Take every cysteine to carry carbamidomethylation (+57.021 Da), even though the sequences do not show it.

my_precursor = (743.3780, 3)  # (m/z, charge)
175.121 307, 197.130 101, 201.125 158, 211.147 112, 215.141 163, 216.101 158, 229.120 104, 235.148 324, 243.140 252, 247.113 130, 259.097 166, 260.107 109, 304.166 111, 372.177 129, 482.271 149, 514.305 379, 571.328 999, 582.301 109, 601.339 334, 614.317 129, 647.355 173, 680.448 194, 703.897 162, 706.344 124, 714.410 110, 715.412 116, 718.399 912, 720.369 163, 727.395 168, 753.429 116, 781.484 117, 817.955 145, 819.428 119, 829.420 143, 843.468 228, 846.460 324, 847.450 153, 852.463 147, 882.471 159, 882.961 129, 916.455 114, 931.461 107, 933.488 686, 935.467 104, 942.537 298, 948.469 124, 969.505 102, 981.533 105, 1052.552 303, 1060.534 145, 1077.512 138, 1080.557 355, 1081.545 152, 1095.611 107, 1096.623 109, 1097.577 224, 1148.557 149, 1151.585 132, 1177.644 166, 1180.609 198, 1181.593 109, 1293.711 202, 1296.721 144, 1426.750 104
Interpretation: YVSNELLEEAFSQFGPIER
Reliability: 99%
Mods: none
Monoisotopic mass: 2227.0797 Da
Bond coverage: 13 of 18
Protein match: Splicing factor, proline- and glutamine-rich (SFPQ, P23246)
Organism: Homo sapiens
Observed mass: 2227.112 Da
Identified fragments:
571.328: y_5
718.399: y_6
933.488: y_8
514.305: y_4
1080.557: y_9
846.460: y_7
235.148: a_2
175.121: y_1
259.097: internal-EE
216.101: internal-SQ
1148.557: b_10
829.420: y_7-NH3
1077.512: b_9
1151.585: y_10
882.961: y_15^2
372.177: internal-LEE
706.344: b_6
948.469: b_8
819.428: b_7
916.455: y_8-NH3
211.147: internal-PI
304.166: y_2
931.461: y_16-NH3^2

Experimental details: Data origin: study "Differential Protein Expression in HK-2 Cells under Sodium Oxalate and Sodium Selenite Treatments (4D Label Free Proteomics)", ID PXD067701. Biological source: Homo sapiens. Conditions of this sample: strain: HK-2; material: cells. The digesting enzyme was trypsin. Instrument and fragmentation method: Q Exactive, HCD.